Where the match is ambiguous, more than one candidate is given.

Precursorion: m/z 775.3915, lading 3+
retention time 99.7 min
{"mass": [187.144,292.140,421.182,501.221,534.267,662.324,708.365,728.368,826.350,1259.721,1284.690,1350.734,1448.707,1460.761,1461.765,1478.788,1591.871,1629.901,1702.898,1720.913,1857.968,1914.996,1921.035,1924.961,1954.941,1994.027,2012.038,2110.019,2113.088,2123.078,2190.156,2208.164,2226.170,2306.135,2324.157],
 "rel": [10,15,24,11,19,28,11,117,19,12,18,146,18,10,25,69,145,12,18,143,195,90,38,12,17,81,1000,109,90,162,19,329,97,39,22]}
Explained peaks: 2012.038 y(18)-H3PO4 | 1857.968 y(16)-H3PO4 | 1350.734 y(12)-H3PO4 | 1591.871 y(14)-H3PO4 | 1720.913 y(15)-H3PO4 | 728.368 y(6)-H3PO4 | 2110.019 y(18) | 1914.996 y(17)-H3PO4 | 2113.088 y(19)-H3PO4 | 1478.788 y(13)-H3PO4 | 662.324 int. PGHELQ | 421.182 int. PGHE | 2324.157 prec | 534.267 int. PGHEL | 826.350 y(6) | 1448.707 y(12) | 292.140 int. PGH | 501.221 y(4)-H3PO4 | 187.144 a(2)
Best candidate: LTPGHELQPLALIDARPC(+57.02)S(+79.97)R [very strong, 99%]
Precursor error: +0.8 ppm
Matched intensity: 72%
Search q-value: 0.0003
Neutral mass: 2323.153 Da
Order taken from the database: L1-T2, P3-Q8, P9-D14, A15-R20

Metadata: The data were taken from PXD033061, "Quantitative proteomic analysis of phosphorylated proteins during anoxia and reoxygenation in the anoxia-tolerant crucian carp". The specimen is from Carassius carassius. The sample: material: brain; extract: phosphopeptides (TiO2 enrichment). Enzyme used for proteolysis: trypsin. Mass spectrometer used: Q Exactive.